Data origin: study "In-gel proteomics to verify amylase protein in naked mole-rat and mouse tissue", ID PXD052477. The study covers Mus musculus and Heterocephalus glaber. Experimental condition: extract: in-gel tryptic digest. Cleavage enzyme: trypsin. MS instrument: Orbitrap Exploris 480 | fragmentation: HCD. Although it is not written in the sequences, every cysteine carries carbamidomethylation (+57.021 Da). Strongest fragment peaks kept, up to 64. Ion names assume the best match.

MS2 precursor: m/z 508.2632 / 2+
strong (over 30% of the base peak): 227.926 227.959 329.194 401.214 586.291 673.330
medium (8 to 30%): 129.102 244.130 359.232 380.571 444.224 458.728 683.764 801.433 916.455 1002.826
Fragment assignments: 329.194 = y3; 444.224 = y4; 586.291 = y6; 673.330 = y7; 801.433 = y8; 401.214 = y8++; 916.455 = y9; 458.728 = y9++; 244.130 = internal DK
Best candidate: VDKSAADGPR (confidence 99%)
PTMs: none; Formula: C41H70N14O16; Calculated monoisotopic mass: 1014.5094 Da; Intensity explained: 63%